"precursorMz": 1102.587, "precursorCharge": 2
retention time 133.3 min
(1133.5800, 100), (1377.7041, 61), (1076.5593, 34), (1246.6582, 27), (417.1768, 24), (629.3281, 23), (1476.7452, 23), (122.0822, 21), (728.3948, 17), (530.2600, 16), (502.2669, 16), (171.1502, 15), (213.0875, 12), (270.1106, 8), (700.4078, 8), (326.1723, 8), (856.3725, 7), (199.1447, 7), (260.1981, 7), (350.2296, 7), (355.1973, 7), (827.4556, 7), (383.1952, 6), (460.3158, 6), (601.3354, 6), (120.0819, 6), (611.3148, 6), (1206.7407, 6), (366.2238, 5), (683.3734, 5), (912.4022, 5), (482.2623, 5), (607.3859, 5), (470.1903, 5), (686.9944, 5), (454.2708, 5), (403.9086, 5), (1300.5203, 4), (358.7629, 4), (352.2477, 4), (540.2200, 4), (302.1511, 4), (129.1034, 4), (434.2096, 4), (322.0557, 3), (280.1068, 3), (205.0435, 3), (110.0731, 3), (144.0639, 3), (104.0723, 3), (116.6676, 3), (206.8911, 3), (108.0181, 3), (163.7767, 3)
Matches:
#1 VVFGPDLVMLGPDEQFTVIK (90%)
Theoretical neutral mass: 2203.1599 Da | Intensity explained: 58% | Cleavages seen: 9 of 19 | Order not fixed by the main ion series: F3-L7, P12-Q15, T17-V18, I19-K20
Fragment matches: 1133.5800 -> y10, 1377.7041 -> y12, 1076.5593 -> y9, 1246.6582 -> y11, 417.1768 -> internal-FGPD, 728.3948 -> b7, 171.1502 -> a2, 213.0875 -> internal-PD, 326.1723 -> internal-PDL, 199.1447 -> b2, 260.1981 -> y2, 827.4556 -> b8, 460.3158 -> y4, 120.0819 -> immonium F, 607.3859 -> y5, 470.1903 -> internal-PDEQ, 302.1511 -> internal-FGP, 129.1034 -> y1-18

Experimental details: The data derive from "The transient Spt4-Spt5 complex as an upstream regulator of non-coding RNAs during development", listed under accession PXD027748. Source species: Paramecium tetraurelia. Conditions of this sample: material: whole-cell extract; time: beginning of sexual cycle (meiosis); medium: WGP medium, then starved; extract: anti-FLAG immunoprecipitate. The peptides result from digestion with trypsin. Instrument | Q Exactive.